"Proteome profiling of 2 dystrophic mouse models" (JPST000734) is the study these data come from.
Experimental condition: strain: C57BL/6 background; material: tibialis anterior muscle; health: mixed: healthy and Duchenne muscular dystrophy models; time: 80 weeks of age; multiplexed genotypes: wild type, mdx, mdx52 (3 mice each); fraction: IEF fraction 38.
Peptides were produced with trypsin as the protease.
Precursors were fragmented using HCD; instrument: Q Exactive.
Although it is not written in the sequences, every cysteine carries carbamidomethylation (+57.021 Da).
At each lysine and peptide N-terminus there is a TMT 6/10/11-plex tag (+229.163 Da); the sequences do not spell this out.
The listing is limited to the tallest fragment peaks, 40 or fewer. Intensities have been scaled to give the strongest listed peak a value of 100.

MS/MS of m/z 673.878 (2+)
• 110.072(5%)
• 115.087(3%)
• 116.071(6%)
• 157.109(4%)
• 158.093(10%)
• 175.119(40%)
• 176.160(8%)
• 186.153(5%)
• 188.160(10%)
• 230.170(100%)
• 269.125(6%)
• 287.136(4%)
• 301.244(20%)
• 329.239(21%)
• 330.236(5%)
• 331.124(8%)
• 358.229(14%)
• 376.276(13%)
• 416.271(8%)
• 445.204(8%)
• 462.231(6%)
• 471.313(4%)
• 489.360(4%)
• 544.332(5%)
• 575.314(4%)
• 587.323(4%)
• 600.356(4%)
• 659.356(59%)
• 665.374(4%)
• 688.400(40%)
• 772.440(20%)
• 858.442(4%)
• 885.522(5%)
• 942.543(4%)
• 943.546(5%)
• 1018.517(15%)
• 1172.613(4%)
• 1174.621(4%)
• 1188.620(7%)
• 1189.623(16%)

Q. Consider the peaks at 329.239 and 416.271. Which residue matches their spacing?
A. The separation is 87.032, consistent with serine (S) at residue mass 87.032.

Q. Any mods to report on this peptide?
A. No.

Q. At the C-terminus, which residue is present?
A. It is arginine (R).

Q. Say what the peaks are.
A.
mz,ion
175.119,y1
462.231,y4
575.314,y5
688.400,y6
1018.517,y9
329.239,b1
416.271,b2
544.332,b3
659.356,b4
772.440,b5
885.522,b6
942.543,b7
157.109,y1-H2O
158.093,y1-NH3
287.136,y2-NH3
445.204,y4-NH3
301.244,a1
331.124,internal SQD
230.170,intact tag

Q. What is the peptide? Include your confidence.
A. VSQDLIGTER
Estimated probability: 0.99